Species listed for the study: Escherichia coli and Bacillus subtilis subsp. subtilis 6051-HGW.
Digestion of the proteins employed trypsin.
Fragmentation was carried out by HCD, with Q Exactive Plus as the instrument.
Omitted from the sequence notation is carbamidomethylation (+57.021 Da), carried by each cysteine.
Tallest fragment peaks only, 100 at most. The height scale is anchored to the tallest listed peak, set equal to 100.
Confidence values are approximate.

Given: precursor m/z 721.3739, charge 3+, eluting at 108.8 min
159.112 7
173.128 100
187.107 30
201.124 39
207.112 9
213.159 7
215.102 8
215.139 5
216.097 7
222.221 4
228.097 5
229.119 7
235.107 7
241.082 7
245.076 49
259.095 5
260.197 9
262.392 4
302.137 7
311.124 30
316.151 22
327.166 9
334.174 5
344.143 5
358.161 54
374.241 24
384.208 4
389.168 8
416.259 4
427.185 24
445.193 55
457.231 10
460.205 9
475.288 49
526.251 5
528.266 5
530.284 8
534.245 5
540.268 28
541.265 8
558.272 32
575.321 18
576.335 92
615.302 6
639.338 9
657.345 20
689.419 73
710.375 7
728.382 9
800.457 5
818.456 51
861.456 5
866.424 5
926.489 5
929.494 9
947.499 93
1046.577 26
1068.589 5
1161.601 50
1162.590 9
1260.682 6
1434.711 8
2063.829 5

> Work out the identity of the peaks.
260.197 is y2; 374.241 is y3; 475.288 is y4; 576.335 is y5; 689.419 is y6; 818.456 is y7; 947.499 is y8; 1046.577 is y9; 1161.601 is y10; 201.124 is b2; 316.151 is b3; 445.193 is b4; 558.272 is b5; 657.345 is b6; 728.382 is b7; 800.457 is y7-H2O; 929.494 is y8-H2O; 427.185 is b4-H2O; 540.268 is b5-H2O; 639.338 is b6-H2O; 710.375 is b7-H2O; 173.128 is a2; 530.284 is a5; 159.112 is internal SV-CO; 187.107 is internal SV; 213.159 is internal IV; 215.102 is internal VD; 215.139 is internal IT; 216.097 is internal TN; 229.119 is internal ID; 241.082 is internal EE-H2O; 245.076 is internal DE; 259.095 is internal EE; 302.137 is internal SVD; 344.143 is internal DVE; 358.161 is internal IDE; 389.168 is internal SSVD; 457.231 is internal DEIV

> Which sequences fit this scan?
{"SIDEIVASSVDVEEITTNLK": 0.99}